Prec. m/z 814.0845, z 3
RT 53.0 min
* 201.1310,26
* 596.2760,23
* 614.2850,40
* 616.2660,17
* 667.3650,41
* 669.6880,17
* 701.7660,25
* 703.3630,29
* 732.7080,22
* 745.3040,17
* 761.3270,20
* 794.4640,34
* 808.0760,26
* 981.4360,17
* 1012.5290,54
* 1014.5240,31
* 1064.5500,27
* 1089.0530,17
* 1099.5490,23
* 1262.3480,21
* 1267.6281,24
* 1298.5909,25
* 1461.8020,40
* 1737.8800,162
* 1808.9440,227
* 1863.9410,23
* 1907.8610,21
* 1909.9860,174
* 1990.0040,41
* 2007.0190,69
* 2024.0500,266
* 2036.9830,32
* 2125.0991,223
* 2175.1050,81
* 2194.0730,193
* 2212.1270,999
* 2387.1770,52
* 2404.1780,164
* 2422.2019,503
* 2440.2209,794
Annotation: 667.3650: y11(2+); 1461.8020: y12; 1808.9440: y15; 1909.9860: y16; 2024.0500: y17; 1012.5290: y17(2+); 2125.0991: y18; 2212.1270: y19; 2007.0190: y17-NH3; 614.2850: b6-H2O; 808.0760: prec-H2O(3+); 2440.2209: prec
Candidate sequences: {"EVSTNTAM[+31.9898]IQTSKTEITELRR": "40%"}
Observed mass: 2439.232 Da

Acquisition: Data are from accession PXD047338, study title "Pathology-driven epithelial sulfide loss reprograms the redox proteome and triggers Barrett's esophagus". Sample origin: Homo sapiens. Recorded for this sample: material: esophageal biopsy. The protease here was trypsin. Run on timsTOF Pro 2.